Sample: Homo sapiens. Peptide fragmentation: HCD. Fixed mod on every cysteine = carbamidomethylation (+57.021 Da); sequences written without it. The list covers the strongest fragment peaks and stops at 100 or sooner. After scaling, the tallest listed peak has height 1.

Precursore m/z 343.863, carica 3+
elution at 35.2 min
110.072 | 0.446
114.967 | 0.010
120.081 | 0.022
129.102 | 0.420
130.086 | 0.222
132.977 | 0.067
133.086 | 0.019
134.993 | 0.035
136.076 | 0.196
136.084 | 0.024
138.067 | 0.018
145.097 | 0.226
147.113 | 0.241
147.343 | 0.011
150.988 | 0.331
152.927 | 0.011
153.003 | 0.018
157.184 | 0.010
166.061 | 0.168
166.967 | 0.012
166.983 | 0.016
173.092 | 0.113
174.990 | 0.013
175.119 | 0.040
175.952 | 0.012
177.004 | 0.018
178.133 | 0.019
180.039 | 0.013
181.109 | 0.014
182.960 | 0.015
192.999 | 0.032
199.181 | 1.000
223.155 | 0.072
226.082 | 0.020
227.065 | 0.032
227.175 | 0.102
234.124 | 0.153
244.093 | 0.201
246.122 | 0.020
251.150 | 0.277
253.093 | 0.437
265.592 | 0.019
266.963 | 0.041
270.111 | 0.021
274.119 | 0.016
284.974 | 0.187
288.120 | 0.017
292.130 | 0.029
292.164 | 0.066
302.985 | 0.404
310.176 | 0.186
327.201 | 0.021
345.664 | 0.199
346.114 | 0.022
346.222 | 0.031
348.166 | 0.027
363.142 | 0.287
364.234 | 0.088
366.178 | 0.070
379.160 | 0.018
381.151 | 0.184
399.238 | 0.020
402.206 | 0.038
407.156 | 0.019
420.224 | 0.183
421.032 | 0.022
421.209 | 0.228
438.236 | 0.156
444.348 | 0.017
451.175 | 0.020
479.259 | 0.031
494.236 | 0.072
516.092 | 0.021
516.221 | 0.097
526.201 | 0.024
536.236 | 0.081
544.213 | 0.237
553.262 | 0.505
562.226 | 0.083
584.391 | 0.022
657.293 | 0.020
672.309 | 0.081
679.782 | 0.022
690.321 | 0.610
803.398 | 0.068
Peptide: IIIHDQYK
Assignment confidence: confident
Mods: none
Molecular formula: C48H76N12O13
Share of listed intensity explained: 69%
Cleavages seen: 6 of 7
Protein's organism: Homo sapiens
Observed mass: 1028.567 Da
Stretches of unproven order: none
Ions assigned: 199.18 [a2], 690.32 [y5], 553.26 [y4], 110.07 [immonium H], 253.09 [HD internal], 129.10 [y1-H2O], 251.15 [IH internal], 147.11 [y1], 544.21 [HDQY internal], 421.21 [y3-NH3], 130.09 [y1-NH3], 244.09 [DQ internal], 345.66 [y5++], 136.08 [immonium Y], 310.18 [y2], 381.15 [HDQ internal], 420.22 [y3-H2O], 438.24 [y3], 227.18 [b2], 364.23 [IIH internal], 672.31 [y5-H2O], 536.24 [y4-NH3], 494.24 [IHDQ internal], 223.16 [IH-CO internal], 366.18 [IHD internal], 803.40 [y6], 292.16 [y2-H2O], 402.21 [y6++], 479.26 [IIHD internal], 292.13 [QY internal], 407.16 [DQY internal]